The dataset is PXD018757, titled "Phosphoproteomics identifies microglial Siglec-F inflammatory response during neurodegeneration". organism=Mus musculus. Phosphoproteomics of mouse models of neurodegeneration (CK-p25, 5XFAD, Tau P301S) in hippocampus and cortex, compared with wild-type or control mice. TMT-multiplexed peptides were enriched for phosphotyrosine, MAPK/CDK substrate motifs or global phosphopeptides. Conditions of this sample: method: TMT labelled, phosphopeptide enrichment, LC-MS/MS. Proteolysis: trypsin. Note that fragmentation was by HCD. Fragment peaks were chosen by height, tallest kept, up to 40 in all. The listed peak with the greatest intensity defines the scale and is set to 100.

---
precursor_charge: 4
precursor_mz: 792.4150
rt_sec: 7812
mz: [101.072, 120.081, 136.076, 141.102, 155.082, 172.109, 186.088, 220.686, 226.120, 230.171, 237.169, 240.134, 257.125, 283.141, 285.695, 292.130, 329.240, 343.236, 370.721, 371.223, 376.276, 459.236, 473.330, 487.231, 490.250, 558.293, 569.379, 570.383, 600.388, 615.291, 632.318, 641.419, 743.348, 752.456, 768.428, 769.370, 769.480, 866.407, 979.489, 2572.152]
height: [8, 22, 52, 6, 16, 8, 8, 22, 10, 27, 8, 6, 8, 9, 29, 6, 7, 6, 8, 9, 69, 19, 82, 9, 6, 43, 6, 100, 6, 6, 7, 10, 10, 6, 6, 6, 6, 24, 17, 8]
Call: [TMT6plex]-VC[Carbamidomethyl]S[Phospho]PIISGLYQGAGAPGAGGFGAQAPPK[TMT6plex]
Probability: 0.90
Alternatives: none found
Modified residues: a TMT 6/10/11-plex tag on the N-terminus, carbamidomethylation on C2, phosphorylation on S3 and a TMT 6/10/11-plex tag on K28
Formula: C133[13C]8H223N34[15N]2O42PS
Monoisotopic mass: 3165.6088 Da
Error: +7.0 ppm
Share of listed intensity explained: 81%
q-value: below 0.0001
Precursor neutral mass: 3165.631 Da
Fragment annotation:
101.07,Q immonium
120.08,F immonium
136.08,Y immonium
155.08,internal PG
186.09,internal QG
226.12,internal GAP
230.17,whole tag
237.17,y2^2
257.13,internal QGA
283.14,internal GAPG
285.70,y3^2
292.13,internal YQ
329.24,b1
376.28,y1
473.33,y2
487.23,internal PGAGGF
558.29,b3-98
570.38,y3
641.42,y4
752.46,y5-17
768.43,b5-98
769.48,y5
866.41,b5
979.49,b6